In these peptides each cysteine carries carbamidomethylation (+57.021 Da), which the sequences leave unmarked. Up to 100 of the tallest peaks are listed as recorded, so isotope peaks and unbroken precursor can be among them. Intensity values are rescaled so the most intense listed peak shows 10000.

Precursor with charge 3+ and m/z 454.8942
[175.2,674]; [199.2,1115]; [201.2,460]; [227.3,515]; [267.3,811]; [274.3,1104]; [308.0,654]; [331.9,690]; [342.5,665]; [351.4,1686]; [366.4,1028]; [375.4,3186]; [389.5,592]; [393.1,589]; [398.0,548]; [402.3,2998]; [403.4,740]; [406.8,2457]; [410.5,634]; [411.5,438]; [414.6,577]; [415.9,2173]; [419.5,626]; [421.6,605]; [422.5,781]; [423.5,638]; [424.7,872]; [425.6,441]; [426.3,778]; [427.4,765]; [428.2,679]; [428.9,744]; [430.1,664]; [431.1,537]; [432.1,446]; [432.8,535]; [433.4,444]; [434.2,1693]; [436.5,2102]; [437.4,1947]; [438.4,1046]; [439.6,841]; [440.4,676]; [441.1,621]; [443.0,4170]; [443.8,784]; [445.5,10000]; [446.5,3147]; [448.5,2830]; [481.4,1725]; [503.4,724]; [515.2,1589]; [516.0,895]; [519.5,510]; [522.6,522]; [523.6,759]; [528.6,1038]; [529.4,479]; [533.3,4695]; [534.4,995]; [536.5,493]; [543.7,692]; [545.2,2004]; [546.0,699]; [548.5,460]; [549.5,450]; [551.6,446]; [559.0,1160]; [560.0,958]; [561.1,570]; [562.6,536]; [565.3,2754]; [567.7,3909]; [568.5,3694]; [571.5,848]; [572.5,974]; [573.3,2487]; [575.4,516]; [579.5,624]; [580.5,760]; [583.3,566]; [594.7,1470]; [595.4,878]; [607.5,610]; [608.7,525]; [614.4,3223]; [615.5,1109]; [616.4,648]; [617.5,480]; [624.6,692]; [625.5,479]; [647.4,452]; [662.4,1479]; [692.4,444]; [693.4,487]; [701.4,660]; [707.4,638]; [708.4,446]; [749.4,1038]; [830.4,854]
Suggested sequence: KQEEVSEMQVR, 0.99
Modifications: none
Theoretical neutral mass: 1361.6609 Da
Error: -0.1 ppm
Bonds covered: 7 of 10
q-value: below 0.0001
Neutral mass: 1361.661 Da
Residues the ladder does not order: K1-E4
Labelled peaks: 175.2 [y1 +R]; 274.3 [y2 +V]; 402.3 [y3 +Q]; 533.3 [y4 +M]; 267.3 [y4 2+]; 662.4 [y5 +E]; 749.4 [y6 +S]; 375.4 [y6 2+]; 424.7 [y7 2+ +V]; 515.2 [b4]; 614.4 [b5 +V]; 701.4 [b6 +S]; 351.4 [b6 2+]; 830.4 [b7 +E]; 481.4 [b8 2+ +M]; 594.7 [b10 2+ +QV]; 406.8 [b7-H2O 2+]; 415.9 [b7 2+ or y7-H2O 2+]; 403.4 [y3 isotope]; 534.4 [y4 isotope]; 615.5 [b5 isotope]

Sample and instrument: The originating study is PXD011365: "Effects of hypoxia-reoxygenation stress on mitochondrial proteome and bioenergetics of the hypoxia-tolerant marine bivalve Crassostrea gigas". Biological source: Magallana gigas. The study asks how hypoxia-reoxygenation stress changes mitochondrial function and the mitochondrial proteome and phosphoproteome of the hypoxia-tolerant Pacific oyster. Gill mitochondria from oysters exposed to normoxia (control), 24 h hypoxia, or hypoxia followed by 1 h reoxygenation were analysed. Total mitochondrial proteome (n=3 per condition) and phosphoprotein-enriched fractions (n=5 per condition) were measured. Sample details: material: gill mitochondria; extract: phosphoprotein-enriched mitochondrial proteins. Cleaved with trypsin. Fragments were measured at unit resolution, so match them within 0.5 m/z.